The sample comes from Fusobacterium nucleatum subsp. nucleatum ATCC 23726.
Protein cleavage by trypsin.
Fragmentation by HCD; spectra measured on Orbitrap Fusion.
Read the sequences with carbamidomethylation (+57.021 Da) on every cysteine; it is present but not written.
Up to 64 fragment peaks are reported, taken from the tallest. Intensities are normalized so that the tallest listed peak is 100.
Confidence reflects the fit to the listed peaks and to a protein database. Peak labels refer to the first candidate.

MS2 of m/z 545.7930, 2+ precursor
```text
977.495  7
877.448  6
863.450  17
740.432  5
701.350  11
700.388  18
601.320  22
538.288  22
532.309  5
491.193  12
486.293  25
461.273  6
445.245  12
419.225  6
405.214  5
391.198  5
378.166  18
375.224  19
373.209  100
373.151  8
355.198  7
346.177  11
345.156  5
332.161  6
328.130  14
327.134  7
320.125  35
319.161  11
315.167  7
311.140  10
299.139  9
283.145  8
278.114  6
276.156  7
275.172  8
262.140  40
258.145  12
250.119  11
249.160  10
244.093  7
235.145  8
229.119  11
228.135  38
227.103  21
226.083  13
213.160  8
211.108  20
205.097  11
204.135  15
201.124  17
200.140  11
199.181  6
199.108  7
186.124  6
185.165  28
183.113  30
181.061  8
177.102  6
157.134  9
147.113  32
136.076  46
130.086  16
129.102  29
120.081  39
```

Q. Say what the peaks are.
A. 147.113: y1 | 276.156: y2 | 373.209: y3 | 486.293: y4 | 601.320: y5 | 700.388: y6 | 863.450: y7 | 977.495: y8 | 228.135: b2 | 391.198: b3 | 129.102: y1-18 | 130.086: y1-17 | 258.145: y2-18 | 355.198: y3-18 | 211.108: b2-17 | 701.350: b6-17 | 200.140: a2 | 378.166: internal-YVD | 136.076: imm Y

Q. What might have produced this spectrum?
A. LNYVDLPEK 99%

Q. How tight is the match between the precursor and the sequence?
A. Using the theoretical m/z of 545.7926, one obtains an error of +0.8 ppm.

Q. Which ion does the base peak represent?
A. The identity of the m/z 373.209 peak is y3: the last 3 residues (PEK), charge 1+.

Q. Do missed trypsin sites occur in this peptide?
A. The peptide contains none.